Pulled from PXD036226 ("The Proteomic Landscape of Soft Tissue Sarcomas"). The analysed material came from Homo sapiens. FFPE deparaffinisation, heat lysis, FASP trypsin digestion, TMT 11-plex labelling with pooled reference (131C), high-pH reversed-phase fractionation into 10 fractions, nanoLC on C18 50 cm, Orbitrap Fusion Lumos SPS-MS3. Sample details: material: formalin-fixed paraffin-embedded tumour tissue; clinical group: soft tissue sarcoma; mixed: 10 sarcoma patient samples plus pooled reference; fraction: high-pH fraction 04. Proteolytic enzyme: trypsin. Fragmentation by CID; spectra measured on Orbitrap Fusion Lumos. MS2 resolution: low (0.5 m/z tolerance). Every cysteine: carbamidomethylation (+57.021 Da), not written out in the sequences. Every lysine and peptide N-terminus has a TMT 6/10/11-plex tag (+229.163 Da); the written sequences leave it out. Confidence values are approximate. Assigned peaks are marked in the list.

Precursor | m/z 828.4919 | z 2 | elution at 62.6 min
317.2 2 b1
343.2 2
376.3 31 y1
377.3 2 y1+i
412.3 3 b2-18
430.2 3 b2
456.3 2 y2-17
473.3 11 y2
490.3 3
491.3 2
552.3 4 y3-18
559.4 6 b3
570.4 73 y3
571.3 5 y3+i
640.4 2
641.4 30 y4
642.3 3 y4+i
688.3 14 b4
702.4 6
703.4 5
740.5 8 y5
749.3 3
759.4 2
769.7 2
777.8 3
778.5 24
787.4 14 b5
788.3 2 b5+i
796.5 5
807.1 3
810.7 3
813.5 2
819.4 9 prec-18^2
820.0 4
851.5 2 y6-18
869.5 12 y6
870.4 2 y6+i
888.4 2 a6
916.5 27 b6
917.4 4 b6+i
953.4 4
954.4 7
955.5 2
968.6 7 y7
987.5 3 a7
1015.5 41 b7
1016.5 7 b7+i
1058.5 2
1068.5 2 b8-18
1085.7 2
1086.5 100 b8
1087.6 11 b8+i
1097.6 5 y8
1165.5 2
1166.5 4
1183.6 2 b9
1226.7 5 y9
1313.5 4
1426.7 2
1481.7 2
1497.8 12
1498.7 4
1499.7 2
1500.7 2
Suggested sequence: SIEEVEVAPPK, near certain, 99%
Modified residues: only the fixed ones
Chemical formula: C69[13C]8H128N14[15N]2O23
Bonds covered: 10 of 10
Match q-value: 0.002
Specificity: one end was not made by the enzyme
Stretches of unproven order: none